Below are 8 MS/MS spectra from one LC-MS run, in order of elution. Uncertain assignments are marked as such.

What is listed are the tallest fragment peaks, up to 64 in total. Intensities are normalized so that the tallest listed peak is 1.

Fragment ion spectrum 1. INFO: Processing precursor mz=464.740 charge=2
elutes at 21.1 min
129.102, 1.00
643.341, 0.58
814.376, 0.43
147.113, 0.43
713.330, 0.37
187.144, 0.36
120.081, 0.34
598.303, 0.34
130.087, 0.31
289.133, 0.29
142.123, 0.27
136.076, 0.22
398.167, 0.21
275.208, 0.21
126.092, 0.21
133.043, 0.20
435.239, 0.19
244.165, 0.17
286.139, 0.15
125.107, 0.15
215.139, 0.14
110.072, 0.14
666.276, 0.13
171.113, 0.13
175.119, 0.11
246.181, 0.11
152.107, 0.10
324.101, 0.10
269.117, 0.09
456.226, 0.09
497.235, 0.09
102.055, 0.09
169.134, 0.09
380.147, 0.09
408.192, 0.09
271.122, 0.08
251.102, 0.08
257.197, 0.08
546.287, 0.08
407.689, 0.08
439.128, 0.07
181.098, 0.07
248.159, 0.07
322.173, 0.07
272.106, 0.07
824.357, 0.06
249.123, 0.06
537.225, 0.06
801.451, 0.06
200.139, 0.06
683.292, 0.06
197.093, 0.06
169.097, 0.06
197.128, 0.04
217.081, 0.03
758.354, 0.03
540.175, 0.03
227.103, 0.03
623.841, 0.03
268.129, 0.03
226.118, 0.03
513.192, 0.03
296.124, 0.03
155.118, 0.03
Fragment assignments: y1 +K 147.113, y2 +V 246.181, y5 +GNE 546.287, y6 +P 643.341, y6²⁺ 322.173, b1 +[Acetyl]-K 171.113, b2 +D 286.139, b6 683.292, y1-H2O 129.102, y1-NH3 130.087, b2-H2O 268.129, b2-NH3 269.117, b5-NH3 537.225, b6-NH3 666.276, precursor-NH3²⁺ 456.226, internal PGNE 398.167, internal PGNEV 497.235, immonium E 102.055
Assignment: [Acetyl]-KDPGNEVK
Confidence: very likely
Molecular formula: C39H65N11O15
Probably mixed in: LTDYC[Carbamidomethyl]KK (2+), giving b2 215.139, y2 275.208, y3 435.239, y4 598.303, y5 713.330, y6 814.376

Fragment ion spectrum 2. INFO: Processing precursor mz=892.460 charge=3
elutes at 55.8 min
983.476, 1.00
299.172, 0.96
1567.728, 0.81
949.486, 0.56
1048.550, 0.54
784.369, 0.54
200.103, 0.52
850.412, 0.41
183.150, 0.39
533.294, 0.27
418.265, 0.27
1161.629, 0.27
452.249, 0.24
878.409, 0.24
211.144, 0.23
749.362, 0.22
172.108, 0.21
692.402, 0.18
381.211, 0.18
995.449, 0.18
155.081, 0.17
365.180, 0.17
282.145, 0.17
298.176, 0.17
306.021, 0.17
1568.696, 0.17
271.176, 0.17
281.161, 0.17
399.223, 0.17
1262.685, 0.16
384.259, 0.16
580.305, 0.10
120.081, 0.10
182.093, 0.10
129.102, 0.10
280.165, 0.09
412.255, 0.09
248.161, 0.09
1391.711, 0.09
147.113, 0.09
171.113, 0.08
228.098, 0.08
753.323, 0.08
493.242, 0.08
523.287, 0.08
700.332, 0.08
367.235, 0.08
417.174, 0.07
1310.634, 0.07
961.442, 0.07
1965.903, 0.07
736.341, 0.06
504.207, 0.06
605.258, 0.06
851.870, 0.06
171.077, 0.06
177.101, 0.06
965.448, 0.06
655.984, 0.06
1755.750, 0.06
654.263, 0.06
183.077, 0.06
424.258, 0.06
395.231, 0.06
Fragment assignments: y1 +K 147.113, y5 493.242, y12 1310.634, y14 +PC[Carbamidomethyl] 1567.728, y14²⁺ 784.369, y16²⁺ +ST 878.409, y18²⁺ +PI 983.476, b2 +QA 200.103, b3 +V 299.172, b4 +L 412.255, y1-H2O 129.102, b2-H2O 182.093, b2-NH3 183.077, b3-H2O 281.161, b3-NH3 282.145, b4-NH3 395.231, b5-NH3 452.249, b6-NH3 523.287, b7-NH3 580.305, b8-H2O 692.402, a2 172.108, a3 271.176, a4 384.259, internal AV 171.113, internal LP-CO 183.150, internal LP 211.144, internal PIS-H2O 280.165, internal PIS 298.176, internal PIST 399.223
Assignment: QAVLGAGLPISTPC[Carbamidomethyl]TTIN[Deamidated]KVC[Carbamidomethyl]ASGMK
Confidence: toss-up

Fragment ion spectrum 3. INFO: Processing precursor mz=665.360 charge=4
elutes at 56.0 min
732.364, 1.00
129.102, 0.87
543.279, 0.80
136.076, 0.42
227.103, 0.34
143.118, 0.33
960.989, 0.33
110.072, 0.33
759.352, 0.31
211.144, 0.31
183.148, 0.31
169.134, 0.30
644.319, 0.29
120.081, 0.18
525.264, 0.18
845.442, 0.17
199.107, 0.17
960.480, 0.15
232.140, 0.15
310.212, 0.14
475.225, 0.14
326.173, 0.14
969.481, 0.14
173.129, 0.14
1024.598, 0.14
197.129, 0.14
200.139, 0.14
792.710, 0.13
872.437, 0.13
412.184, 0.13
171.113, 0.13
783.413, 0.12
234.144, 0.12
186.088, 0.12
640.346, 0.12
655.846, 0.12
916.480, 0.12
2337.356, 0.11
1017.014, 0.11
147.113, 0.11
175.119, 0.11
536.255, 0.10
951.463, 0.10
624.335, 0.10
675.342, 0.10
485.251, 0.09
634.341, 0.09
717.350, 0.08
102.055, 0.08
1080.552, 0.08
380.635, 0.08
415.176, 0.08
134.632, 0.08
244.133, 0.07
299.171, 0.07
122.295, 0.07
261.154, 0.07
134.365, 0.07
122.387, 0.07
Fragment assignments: y1 +R 175.119, y2 +G 232.140, y4 +NE 475.225, y6 +SL 675.342, y7 +G 732.364, y8 +I 845.442, y9 +A 916.480, y18²⁺ 960.480, y19²⁺ +L 1017.014, b2 +VP 197.129, b3 +E 326.173, b6 +ANI 624.335, a2 169.134, internal ANI 299.171, internal PEAN 412.184, internal PEANI 525.264, immonium E 102.055, immonium H 110.072, immonium Y 136.076, y18²⁺ isotope 960.989
Assignment: VPEANILGQIGHGYKYAIGSLNEGR at M+2
Confidence: very likely
Molecular formula: C118H186N34O36

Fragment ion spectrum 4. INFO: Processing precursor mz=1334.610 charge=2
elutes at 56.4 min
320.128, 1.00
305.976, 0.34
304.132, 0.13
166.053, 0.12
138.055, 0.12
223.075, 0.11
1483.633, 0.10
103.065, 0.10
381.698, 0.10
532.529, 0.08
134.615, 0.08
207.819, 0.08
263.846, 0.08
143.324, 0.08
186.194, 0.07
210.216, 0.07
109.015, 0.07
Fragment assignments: y1 +M[Oxidation] 166.053, y2 +G 223.075, y3 +P 320.128
Assignment: AFEEEQNLRGNLTNMETN[Deamidated]GVVPGM[Oxidation] at M+1
Confidence: long shot
Other contenders: AFEEEQNLRGNLTNMETNGVVPGM[Oxidation] at M+2 (long shot); AFEEEQN[Deamidated]LRGNLTNMETNGVVPGM[Oxidation] at M+1 (long shot); AFEEEQNLRGNLTN[Deamidated]METNGVVPGM[Oxidation] at M+1 (long shot)
The extra dalton could be deamidation or an isotope peak.

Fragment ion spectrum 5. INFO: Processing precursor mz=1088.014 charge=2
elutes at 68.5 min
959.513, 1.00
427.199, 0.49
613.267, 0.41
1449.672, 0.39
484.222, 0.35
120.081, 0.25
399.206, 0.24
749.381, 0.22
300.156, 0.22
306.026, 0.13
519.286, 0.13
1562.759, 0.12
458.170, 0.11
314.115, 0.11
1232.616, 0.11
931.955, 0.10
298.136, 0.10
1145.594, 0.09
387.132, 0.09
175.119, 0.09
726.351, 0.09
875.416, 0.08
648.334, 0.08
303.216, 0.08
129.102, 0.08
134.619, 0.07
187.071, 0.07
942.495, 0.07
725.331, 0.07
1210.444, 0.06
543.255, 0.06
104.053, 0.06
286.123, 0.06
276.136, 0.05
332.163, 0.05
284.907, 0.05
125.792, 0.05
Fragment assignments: y2 +RK 303.216, y4 +SE 519.286, y5 +E 648.334, y6 +T 749.381, y8 +PL 959.513, y9 +W 1145.594, y10 +S 1232.616, y12 +GC[Carbamidomethyl] 1449.672, y12²⁺ 725.331, y13 +I 1562.759, b3 +C[Pyro-carbamidomethyl]GI 314.115, b4 +I 427.199, b5 +G 484.222, b6 +E 613.267, b7 +I 726.351, y1-H2O 129.102, y8-NH3 942.495, a3 286.123, a4 399.206, internal GE 187.071, internal IGE 300.156
Assignment: C[Pyro-carbamidomethyl]GIIGEIGC[Carbamidomethyl]SWPLTESERK
Confidence: likely

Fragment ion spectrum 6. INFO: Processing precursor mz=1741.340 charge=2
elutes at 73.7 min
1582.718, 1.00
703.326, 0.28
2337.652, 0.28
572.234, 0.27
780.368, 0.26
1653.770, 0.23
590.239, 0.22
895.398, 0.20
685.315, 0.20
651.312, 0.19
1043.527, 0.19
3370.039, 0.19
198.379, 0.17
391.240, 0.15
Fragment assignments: y3 +MIK 391.240, y5 +EM 651.312, y6 +E 780.368, y7 +D 895.398, y13 1582.718, y14 +A 1653.770, b6 590.239, b7 +L 703.326, b10 +LNI 1043.527, b6-H2O 572.234, b7-H2O 685.315
Assignment: SSQSEALLNITNN[Deamidated]GIHFAPLQTFTDEEMMIK at M+1
Confidence: toss-up
Other contenders: SSQSEALLNITNNGIHFAPLQTFTDEEMMIK at M+2 (long shot); SSQSEALLNITN[Deamidated]NGIHFAPLQTFTDEEMMIK at M+1 (long shot)
The extra dalton could be deamidation or an isotope peak.

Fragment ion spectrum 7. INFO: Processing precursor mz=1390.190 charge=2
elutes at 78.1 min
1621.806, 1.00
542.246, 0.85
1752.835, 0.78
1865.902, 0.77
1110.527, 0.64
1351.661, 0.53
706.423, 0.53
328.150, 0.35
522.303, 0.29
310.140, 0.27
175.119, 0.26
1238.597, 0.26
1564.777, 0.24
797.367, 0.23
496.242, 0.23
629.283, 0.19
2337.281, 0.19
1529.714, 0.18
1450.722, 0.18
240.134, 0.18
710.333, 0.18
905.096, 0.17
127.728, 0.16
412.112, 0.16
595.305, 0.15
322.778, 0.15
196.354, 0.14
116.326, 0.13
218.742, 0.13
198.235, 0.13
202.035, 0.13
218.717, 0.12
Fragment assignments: y1 +R 175.119, y4 +YLA 522.303, y6 +AI 706.423, y10 1110.527, y11 +Q 1238.597, y12 +L 1351.661, y13 +V 1450.722, y14 +N 1564.777, y15 +G 1621.806, y16 +M 1752.835, y17 +I 1865.902, b5-H2O 496.242, b6-H2O 595.305, b7-H2O 710.333, b8-H2O 797.367, internal PET-H2O 310.140, internal PET 328.150
Assignment: VSPETVDSVIMGNVLQSSS[Formyl]DAIYLAR
Confidence: long shot
Other contenders: VSPETVDSVIMGNVLQS[Formyl]SSDAIYLAR (long shot); VSPETVDSVIMGNVLQSS[Formyl]SDAIYLAR (long shot)
Same sequence; the site is what is uncertain.

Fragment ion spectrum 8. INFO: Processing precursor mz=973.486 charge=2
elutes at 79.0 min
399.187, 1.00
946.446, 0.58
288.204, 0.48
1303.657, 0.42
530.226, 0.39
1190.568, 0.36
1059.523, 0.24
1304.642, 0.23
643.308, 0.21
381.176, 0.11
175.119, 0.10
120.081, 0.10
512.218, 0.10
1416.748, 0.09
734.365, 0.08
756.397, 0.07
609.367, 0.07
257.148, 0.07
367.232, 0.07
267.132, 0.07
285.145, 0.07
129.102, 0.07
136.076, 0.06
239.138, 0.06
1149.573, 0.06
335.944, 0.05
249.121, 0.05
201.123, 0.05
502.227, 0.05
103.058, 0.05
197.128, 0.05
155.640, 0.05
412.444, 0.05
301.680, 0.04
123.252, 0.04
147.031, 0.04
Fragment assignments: y1 +R 175.119, y2 +L 288.204, y6 734.365, y8 +PD 946.446, y9 +L 1059.523, y10 +M 1190.568, y11 +I 1303.657, y12 +I 1416.748, b2 +[Acetyl]-EL 285.145, b3 +N 399.187, b4 +M 530.226, b5 +I 643.308, b6 +I 756.397, b2-H2O 267.132, b3-H2O 381.176, b4-H2O 512.218, a2 257.148
Assignment: [Acetyl]-ELNMIIMLPDETTDLR
Confidence: very likely
Molecular formula: C83H140N20O29S2

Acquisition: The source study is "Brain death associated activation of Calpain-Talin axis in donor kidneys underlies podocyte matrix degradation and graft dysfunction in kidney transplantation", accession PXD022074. In terms of species, the sample is from Homo sapiens. Biopsies homogenised in RIPA with inhibitors; pools of five per outcome separated by SDS-PAGE, lanes cut into horizontal slices, in-gel reduction, alkylation and trypsin digestion; nano-UHPLC-MS/MS on Q Exactive HF, label-free. Sample details: run type: fraction series; material: kidney cortex biopsy, pooled; fraction: gel slice 15. Peptides were produced with trypsin as the protease. What were the spectra measured on? Q Exactive HF.